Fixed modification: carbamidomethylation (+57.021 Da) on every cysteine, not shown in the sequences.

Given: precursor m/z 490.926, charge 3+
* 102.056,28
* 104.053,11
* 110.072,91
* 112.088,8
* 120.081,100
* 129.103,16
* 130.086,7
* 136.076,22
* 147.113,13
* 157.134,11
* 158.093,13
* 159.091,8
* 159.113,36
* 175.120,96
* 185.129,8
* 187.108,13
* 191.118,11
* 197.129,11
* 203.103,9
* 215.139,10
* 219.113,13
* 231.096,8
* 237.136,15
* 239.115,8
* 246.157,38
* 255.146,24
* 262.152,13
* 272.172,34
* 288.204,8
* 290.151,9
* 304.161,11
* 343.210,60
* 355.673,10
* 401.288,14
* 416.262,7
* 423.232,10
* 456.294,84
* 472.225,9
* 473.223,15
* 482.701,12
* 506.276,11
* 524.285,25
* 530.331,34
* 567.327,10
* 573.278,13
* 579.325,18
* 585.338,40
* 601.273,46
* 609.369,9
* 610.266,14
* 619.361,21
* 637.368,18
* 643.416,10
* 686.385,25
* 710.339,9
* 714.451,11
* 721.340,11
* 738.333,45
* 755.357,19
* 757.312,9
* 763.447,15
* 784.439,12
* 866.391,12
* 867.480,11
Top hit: HEM[Oxidation]LTEALEIIR (confidence 0.99)
Chemical formula: C63H107N17O21S
Theoretical neutral mass: 1469.7548 Da
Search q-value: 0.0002
Source protein: F420-dependent glucose-6-phosphate dehydrogenase (fgd2, A0ABY3YS27)
Protein positions: 125-136
Species: Streptomyces rimosus
Measured neutral mass: 1469.756 Da
Labelled peaks:
  102.056 imm(E)
  104.053 imm(M)
  110.072 imm(H)
  112.088 imm(R-NH3)
  158.093 y1-NH3
  175.120 y1
  239.115 a2
  288.204 y2
  401.288 y3
  530.331 y4
  610.266 b5-H2O
  643.416 y5
  714.451 y6

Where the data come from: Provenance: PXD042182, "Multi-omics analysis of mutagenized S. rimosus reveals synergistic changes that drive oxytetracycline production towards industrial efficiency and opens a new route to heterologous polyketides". Sample from Streptomyces rimosus subsp. rimosus. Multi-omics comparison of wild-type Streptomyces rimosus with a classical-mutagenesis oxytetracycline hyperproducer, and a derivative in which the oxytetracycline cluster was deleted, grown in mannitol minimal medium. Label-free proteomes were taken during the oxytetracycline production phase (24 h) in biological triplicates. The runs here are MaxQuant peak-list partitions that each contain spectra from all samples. Sample details: material: cells. The protease used was trypsin. Mass spectrometer used: Q Exactive HF. Note that fragments of known charge are reported as if singly charged.